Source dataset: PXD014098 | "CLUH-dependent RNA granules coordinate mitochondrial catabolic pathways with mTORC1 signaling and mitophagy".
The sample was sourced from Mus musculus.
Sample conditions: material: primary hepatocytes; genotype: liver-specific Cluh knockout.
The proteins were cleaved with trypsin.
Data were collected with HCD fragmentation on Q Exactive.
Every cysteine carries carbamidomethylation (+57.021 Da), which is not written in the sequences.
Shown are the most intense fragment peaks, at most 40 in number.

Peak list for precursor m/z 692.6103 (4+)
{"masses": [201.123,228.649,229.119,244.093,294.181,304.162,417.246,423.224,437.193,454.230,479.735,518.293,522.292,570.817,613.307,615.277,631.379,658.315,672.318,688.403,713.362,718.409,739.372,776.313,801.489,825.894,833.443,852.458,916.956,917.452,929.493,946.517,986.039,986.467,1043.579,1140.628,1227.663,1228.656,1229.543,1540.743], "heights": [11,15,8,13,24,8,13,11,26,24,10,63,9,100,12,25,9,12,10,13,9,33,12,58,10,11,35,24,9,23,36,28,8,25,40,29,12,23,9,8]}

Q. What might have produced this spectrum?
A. ACHPYFPLQDIVVSPPLDSLTLER (confidence 0.99)

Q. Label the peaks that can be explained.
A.
304.162: y2
417.246: y3
518.293: y4
631.379: y5
718.409: y6
833.443: y7
946.517: y8
1043.579: y9
522.292: y9²⁺
1140.628: y10
570.817: y10²⁺
1227.663: y11
776.313: b6
437.193: b7²⁺
986.467: b8
1229.543: b10
615.277: b10²⁺
1540.743: b13
929.493: y8-NH3
201.123: internal-SL
229.119: internal-DI
244.093: internal-QD
423.224: internal-PPLD
454.230: internal-PLQD

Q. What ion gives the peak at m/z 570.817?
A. That peak, m/z 570.817, is y10²⁺: the last 10 residues (PPLDSLTLER), charge 2+.

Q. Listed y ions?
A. y2, y3, y4, y5, y6, y7, y8, y9, y10 and y11.

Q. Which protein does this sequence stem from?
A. Bile acid-CoA:amino acid N-acyltransferase (Baat, Q91X34), residues 107 to 130.